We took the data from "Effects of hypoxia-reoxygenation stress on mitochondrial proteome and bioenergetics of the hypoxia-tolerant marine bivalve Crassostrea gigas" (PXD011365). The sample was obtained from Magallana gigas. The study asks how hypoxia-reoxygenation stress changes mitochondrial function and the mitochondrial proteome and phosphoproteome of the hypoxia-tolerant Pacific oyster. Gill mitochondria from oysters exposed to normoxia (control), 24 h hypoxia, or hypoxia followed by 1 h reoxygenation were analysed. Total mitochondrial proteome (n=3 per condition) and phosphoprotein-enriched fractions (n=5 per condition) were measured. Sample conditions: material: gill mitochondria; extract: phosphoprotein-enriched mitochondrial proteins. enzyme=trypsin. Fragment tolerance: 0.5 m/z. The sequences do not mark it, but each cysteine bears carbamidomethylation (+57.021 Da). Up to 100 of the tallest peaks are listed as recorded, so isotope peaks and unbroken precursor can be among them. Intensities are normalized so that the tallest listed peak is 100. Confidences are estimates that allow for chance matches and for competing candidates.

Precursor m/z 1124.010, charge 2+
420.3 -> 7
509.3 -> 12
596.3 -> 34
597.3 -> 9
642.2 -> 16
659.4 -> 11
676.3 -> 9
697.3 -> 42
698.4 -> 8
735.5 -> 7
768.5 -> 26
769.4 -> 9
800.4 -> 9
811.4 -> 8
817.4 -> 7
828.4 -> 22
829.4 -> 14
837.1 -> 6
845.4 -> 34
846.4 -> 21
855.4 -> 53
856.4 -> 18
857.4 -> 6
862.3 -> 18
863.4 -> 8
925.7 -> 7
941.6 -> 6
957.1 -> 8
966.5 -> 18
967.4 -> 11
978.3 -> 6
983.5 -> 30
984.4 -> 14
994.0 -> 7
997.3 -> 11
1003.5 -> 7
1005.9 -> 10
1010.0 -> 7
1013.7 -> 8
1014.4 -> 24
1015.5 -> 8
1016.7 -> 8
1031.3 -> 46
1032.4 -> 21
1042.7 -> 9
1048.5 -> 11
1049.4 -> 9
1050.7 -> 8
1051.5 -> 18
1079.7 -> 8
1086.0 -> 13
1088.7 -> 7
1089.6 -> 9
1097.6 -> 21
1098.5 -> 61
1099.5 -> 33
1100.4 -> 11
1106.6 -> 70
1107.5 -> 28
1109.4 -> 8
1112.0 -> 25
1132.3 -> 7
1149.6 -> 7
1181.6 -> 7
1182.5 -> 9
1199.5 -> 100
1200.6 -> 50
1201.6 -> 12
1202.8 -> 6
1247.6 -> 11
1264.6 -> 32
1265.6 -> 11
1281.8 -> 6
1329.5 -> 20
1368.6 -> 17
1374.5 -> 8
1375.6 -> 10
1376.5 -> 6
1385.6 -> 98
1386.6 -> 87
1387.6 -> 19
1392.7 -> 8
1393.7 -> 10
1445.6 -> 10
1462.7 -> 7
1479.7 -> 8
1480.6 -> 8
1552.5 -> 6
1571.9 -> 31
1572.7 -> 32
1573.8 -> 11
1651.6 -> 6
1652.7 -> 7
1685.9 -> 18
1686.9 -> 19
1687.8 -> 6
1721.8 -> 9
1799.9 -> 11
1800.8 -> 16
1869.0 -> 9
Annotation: [(509.3, "y4"), (596.3, "y5 +S"), (697.3, "y6 +T"), (768.5, "y7 +A"), (855.4, "y8 +S"), (983.5, "y9 +Q"), (1098.5, "y10 +D"), (1199.5, "y11 +T"), (1385.6, "y12 +W"), (1571.9, "y13 +W"), (1685.9, "y14 +N"), (1799.9, "y15 +N"), (957.1, "y16++ +L"), (1042.7, "y18++ +GN"), (676.3, "b6"), (862.3, "b7 +W"), (1048.5, "b8 +W"), (1149.6, "b9 +T"), (1264.6, "b10 +D"), (1392.7, "b11 +Q"), (1479.7, "b12 +S"), (1651.6, "b14 +AT"), (966.5, "y9-NH3"), (1181.6, "y11-H2O"), (1182.5, "y11-NH3"), (1368.6, "y12-NH3"), (659.4, "b6-NH3"), (845.4, "b7-NH3"), (1247.6, "b10-NH3"), (1375.6, "b11-NH3"), (1462.7, "b12-NH3"), (1721.8, "b15-NH3"), (420.3, "a4"), (597.3, "y5 13C"), (698.4, "y6 13C"), (769.4, "y7 13C"), (846.4, "b7-NH3 13C"), (856.4, "y8 13C"), (863.4, "b7 13C"), (967.4, "y9-NH3 13C"), (984.4, "y9 13C"), (1049.4, "b8 13C"), (1099.5, "y10 13C"), (1200.6, "y11 13C"), (1265.6, "b10 13C"), (1376.5, "b11-NH3 13C"), (1386.6, "y12 13C"), (1480.6, "b12 13C"), (1572.7, "y13 13C"), (1652.7, "b14 13C"), (1686.9, "y14 13C")]
Call: YGNLNNWWTDQSATSFQSK
Reliability: 99%
Next best: none found
Modifications: none
Cleavages seen: 14 of 18
Neutral mass: 2246.005 Da
Order not fixed by the main ion series: G2-N3, F16-K19